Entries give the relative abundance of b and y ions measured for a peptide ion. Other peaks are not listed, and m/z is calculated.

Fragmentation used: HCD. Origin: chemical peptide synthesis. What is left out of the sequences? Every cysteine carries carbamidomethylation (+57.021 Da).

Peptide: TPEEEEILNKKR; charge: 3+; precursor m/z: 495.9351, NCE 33
175.1190	21 (y1)
199.1077	32 (b2)
273.1795	8 (y4²⁺)
303.2139	16 (y2)
328.1503	3 (b3)
329.7216	16 (y5²⁺)
386.2636	21 (y6²⁺)
431.3089	13 (y3)
450.7849	8 (y7²⁺)
515.3062	21 (y8²⁺)
545.3518	50 (y4)
579.8275	55 (y9²⁺)
586.2355	5 (b5)
644.3488	100 (y10²⁺)
658.4359	42 (y5)
692.8752	63 (y11²⁺)
771.5200	13 (y6)
828.3622	5 (b7)
900.5625	11 (y7)
1029.6051	8 (y8)
1158.6477	3 (y9)

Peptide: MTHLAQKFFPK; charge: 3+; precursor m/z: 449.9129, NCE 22
147.1128	5 (y1)
233.0954	15 (b2)
244.1656	15 (y2)
370.1544	5 (b3)
391.2340	5 (y3)
433.2502	10 (y7²⁺)
489.7922	15 (y8²⁺)
538.3024	15 (y4)
552.7866	10 (b9²⁺)
558.3217	95 (y9²⁺)
601.3130	5 (b10²⁺)
608.8455	100 (y10²⁺)

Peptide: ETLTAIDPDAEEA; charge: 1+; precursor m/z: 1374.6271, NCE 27
344.1816	4 (b3)
445.2293	10 (b4)
516.2664	19 (b5)
629.3505	9 (b6)
631.2570	100 (y6)
744.3774	13 (b7)
746.2839	28 (y7)

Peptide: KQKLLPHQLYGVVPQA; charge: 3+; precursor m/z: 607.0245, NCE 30
218.1135	10 (y2)
257.1608	2 (b2)
315.1663	100 (y3)
385.2558	2 (b3)
414.2347	2 (y4)
487.3007	5 (b8²⁺)
498.3398	2 (b4)
543.8428	8 (b9²⁺)
611.4239	11 (b5)
625.3744	10 (b10²⁺)
653.8851	30 (b11²⁺)
703.4194	81 (b12²⁺)
752.9536	90 (b13²⁺)
801.4799	2 (b14²⁺)
845.5356	2 (b7)
973.5942	1 (b8)
1086.6782	1 (b9)
1249.7416	1 (b10)

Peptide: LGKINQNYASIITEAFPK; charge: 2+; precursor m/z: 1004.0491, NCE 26
244.1656	100 (y2)
299.2078	14 (b3)
391.2340	14 (y3)
412.2918	43 (b4)
1353.7048	14 (y12)

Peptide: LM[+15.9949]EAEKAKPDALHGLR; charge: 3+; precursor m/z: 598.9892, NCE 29
175.1190	9 (y1)
241.6453	8 (y4²⁺)
261.1267	32 (b2)
298.1874	2 (y5²⁺)
333.7059	10 (y6²⁺)
345.2245	15 (y3)
390.1693	11 (b3)
439.7458	58 (y8²⁺)
459.2417	9 (b8²⁺)
461.2065	5 (b4)
482.2834	29 (y4)
503.7932	8 (y9²⁺)
507.7681	2 (b9²⁺)
539.3118	7 (y10²⁺)
565.2816	4 (b10²⁺)
595.3674	12 (y5)
600.8001	4 (b11²⁺)
603.3593	21 (y11²⁺)
657.3421	12 (b12²⁺)
666.4045	22 (y6)
667.8806	16 (y12²⁺)
703.3992	37 (y13²⁺)
718.3440	5 (b6)
725.8716	4 (b13²⁺)
767.9205	100 (y14²⁺)
781.4315	12 (y7)
789.3811	7 (b7)
810.9243	2 (b15²⁺)
841.4382	25 (y15²⁺)
878.4843	68 (y8)
917.4761	8 (b8)
1006.5792	7 (y9)
1077.6163	9 (y10)
1129.5558	2 (b10)

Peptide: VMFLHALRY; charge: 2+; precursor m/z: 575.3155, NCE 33
182.0812	11 (y1)
231.1162	52 (b2)
330.1848	49 (y5²⁺)
338.1823	5 (y2)
378.1846	26 (b3)
386.7269	18 (y6²⁺)
451.2664	13 (y3)
460.2610	34 (y7²⁺)
484.7786	6 (b8²⁺)
491.2686	2 (b4)
522.3035	53 (y4)
525.7813	33 (y8²⁺)
628.3276	4 (b5)
659.3624	100 (y5)
699.3647	3 (b6)
772.4464	51 (y6)
812.4487	2 (b7)
919.5148	77 (y7)
1050.5553	13 (y8)

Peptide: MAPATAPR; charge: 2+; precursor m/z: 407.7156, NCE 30
175.1190	3 (y1)
203.0849	10 (b2)
272.1717	5 (y2)
306.6768	100 (y6²⁺)
342.1954	2 (y7²⁺)
343.2088	8 (y3)
444.2565	60 (y4)
515.2936	58 (y5)
612.3464	61 (y6)
683.3835	6 (y7)

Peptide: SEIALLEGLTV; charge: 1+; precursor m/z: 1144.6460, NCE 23
401.2031	10 (b4)
514.2871	31 (b5)
518.2820	5 (y5)
627.3712	32 (b6)
631.3661	16 (y6)
744.4502	8 (y7)
756.4138	40 (b7)
813.4352	88 (b8)
815.4873	6 (y8)
926.5193	100 (b9)
1027.5670	66 (b10)

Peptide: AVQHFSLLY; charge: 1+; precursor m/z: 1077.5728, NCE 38
171.1128	28 (b2)
182.0812	2 (y1)
295.1652	5 (y2)
299.1714	57 (b3)
436.2303	100 (b4)
583.2987	44 (b5)
642.3497	9 (y5)
670.3307	36 (b6)
779.4086	3 (y6)
783.4148	4 (b7)

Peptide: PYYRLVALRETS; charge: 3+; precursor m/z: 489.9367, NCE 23
106.0499	4 (y1)
207.0975	1 (y2)
261.1234	18 (b2)
290.6476	4 (b4²⁺)
303.1663	1 (y5²⁺)
338.6848	3 (y6²⁺)
347.1896	8 (b5²⁺)
396.7238	35 (b6²⁺)
432.2423	12 (b7²⁺)
488.7844	2 (b8²⁺)
492.2412	3 (y4)
522.8116	4 (y9²⁺)
604.3433	98 (y10²⁺)
631.3562	1 (b10²⁺)
676.3624	21 (y6)
681.8801	5 (b11²⁺)
685.8750	100 (y11²⁺)
693.3719	2 (b5)
775.4308	2 (y7)
792.4403	2 (b6)